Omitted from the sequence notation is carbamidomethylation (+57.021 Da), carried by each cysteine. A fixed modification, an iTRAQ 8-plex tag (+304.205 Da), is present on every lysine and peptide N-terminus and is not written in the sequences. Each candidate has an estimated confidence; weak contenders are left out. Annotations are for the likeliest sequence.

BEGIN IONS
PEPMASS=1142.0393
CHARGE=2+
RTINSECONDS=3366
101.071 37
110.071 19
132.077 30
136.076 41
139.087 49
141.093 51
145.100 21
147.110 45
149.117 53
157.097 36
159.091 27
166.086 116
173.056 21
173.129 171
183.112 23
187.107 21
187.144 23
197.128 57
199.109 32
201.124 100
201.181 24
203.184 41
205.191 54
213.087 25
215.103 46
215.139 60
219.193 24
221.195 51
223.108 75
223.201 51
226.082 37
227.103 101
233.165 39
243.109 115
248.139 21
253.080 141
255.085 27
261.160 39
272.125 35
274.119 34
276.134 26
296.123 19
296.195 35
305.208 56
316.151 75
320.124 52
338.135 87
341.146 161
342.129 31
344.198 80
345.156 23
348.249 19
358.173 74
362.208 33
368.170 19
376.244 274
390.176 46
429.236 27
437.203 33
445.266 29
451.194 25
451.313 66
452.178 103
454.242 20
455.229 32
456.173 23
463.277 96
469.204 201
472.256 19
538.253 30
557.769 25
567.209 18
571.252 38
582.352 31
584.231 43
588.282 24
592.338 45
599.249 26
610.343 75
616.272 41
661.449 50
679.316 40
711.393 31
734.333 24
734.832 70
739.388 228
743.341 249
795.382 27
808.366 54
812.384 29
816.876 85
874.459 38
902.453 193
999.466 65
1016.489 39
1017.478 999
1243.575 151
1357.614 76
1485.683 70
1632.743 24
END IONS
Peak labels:
101.07,Imm-Q
136.08,Imm-Y
166.09,y1
173.06,internal DG
173.13,internal TV-CO
183.11,internal TV-H2O
187.11,internal VD-CO
187.14,internal LT-CO
197.13,internal LT-H2O
199.11,internal PE-CO
201.12,internal TV
213.09,internal DP
215.10,internal VD
215.14,internal LT
223.11,y2
227.10,internal PE
233.17,internal FL-CO
243.11,internal NQ
248.14,internal QF-CO
261.16,internal FL
272.13,internal VDG
276.13,internal QF
316.15,internal TVD
320.12,y3-H2O
338.14,y3
341.15,internal PEN
342.13,internal DPE
344.20,internal FLT-H2O
348.25,a1
362.21,internal FLT
376.24,b1
390.18,internal NQF
429.24,internal LTVD
437.20,y4
445.27,b2-H2O
456.17,internal DPEN
463.28,b2
469.20,internal PENQ
538.25,y5
582.35,a3
592.34,b3-H2O
610.34,b3
616.27,internal PENQF
711.39,a4
739.39,b4
874.46,a5
902.45,b5
999.47,b6-H2O
1017.48,b6
1243.58,b8
1357.61,b9
1485.68,b10
1632.74,b11
Putative IDs: {"ASFEYDPENQFLTVDGF": 0.99}
Chemical formula: C98[13C]7H147N22[15N]O34; Theoretical neutral mass: 2282.0686 Da; Precursor mass error: -2.0 ppm; Bonds covered: 15 of 16; Protein match: Putative lysosomal alpha-glucosidase-like (C7M84_015579, A0A3R7LY80); Precursor neutral mass: 2282.064 Da; Order taken from the database: P7-E8

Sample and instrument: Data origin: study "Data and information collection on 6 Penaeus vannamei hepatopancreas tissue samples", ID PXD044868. The sample material stems from Penaeus vannamei. Sample details: material: hepatopancreas; treatment: white spot syndrome virus infection; time: 12 h post infection. Proteolysis: trypsin. MS/MS acquired on Q Exactive HF.